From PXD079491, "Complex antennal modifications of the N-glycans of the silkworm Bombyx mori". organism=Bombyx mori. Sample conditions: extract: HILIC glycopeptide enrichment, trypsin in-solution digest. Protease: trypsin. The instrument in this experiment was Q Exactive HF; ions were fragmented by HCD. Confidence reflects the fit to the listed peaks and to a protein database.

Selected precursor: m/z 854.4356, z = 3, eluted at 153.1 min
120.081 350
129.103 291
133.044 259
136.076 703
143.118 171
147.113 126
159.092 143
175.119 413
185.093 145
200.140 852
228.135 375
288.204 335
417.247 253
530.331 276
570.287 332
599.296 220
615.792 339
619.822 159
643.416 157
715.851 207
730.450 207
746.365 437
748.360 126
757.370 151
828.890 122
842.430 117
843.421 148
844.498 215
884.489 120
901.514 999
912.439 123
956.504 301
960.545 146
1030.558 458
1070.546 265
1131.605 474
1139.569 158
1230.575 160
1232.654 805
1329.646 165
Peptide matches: {"[+57.0215]-AVYAHFPINC[+57.0215]VTTEGNSIIEIR": 0.65}
Measured neutral mass: 2560.285 Da
What each peak is: y8 (901.514); a2 (200.140); y11 (1232.654); Y immonium (136.076); y10 (1131.605); y9 (1030.558); b6 (746.365); y1 (175.119); b2 (228.135); F immonium (120.081); b10 2+ (615.792); y2 (288.204); b8 (956.504); y4 (530.331); b9 (1070.546); C(cam) immonium (133.044); y3 (417.247); b5 (599.296); y7 (844.498); b12 2+ (715.851); y6 (730.450); b11 (1329.646); b10 (1230.575); y5 (643.416); b13-H2O 2+ (757.370); b7 (843.421); y8-NH3 (884.489)